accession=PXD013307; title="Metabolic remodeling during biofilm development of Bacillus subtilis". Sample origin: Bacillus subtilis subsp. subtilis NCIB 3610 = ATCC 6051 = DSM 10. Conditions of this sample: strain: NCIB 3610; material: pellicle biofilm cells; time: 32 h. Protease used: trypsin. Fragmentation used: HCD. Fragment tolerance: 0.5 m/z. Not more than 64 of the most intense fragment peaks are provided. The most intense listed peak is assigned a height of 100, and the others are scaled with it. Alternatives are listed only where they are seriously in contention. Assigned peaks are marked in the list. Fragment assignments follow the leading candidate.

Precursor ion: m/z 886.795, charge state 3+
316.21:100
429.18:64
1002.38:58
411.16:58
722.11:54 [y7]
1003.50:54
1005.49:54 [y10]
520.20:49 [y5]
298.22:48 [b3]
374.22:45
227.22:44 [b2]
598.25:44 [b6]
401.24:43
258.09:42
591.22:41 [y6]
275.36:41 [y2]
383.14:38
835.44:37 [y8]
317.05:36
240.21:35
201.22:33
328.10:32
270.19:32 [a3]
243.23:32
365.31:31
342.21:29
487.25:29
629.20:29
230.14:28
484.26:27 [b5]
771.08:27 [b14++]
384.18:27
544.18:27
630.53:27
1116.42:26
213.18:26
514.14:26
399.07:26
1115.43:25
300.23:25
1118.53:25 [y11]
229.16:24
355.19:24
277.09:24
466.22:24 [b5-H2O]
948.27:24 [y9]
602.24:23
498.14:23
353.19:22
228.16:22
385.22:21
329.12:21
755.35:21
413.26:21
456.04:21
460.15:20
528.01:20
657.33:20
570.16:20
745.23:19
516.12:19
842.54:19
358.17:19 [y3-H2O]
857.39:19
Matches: {"IIASVNPQETTEQELGLLMAGSTQK": 0.99}
Modified residues: none
Molecular formula: C113H192N30O41S
Theoretical neutral mass: 2657.3582 Da
Share of listed intensity explained: 29%
Bonds covered: 12 of 24
Protein match: Guanosine import ATP-binding protein NupO (nupO, O05253)
Organism: Bacillus subtilis
Observed mass: 2657.363 Da
Order not fixed by the main ion series: S4-V5, P7-E14, G21-T23, Q24-K25